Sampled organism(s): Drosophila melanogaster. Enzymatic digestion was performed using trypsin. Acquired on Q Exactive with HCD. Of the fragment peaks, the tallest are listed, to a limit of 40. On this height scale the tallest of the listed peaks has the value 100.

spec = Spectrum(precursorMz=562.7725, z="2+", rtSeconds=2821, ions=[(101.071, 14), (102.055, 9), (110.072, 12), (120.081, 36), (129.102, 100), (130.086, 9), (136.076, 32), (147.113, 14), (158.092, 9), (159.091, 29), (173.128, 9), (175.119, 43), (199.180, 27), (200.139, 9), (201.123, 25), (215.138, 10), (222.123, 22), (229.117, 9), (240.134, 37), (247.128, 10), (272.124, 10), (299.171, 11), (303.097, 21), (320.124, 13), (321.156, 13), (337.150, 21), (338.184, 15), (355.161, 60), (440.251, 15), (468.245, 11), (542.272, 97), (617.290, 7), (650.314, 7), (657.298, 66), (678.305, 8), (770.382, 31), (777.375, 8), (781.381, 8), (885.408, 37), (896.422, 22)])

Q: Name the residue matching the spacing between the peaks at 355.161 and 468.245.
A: It works out to 113.084, which fits leucine or isoleucine (L/I) (residue mass 113.084).

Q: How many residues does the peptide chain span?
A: It contains 9 residues.

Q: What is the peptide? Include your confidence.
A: [-17.0265]-QKDLDGFYR
Reliability: 99%
Other contenders: none close

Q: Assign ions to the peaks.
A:
imm Q: 101.071
imm F: 120.081
imm Y: 136.076
y1-NH3: 158.092
y1: 175.119
internal DL-CO: 201.123
b2-H2O: 222.123
internal DL: 229.117
b2: 240.134
internal DGF: 320.124
y2-NH3: 321.156
b3-H2O: 337.150
y2: 338.184
b3: 355.161
a4: 440.251
b4: 468.245
y4: 542.272
y5: 657.298
y6: 770.382
y7: 885.408

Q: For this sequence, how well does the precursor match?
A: The error is +0.6 ppm relative to the theoretical m/z of 562.7722.

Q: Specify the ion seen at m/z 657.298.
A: The peak at m/z 657.298 is assigned to y5, which represents the last 5 residues (DGFYR), charge 1+.

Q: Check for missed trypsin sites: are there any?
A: 1, located after K2.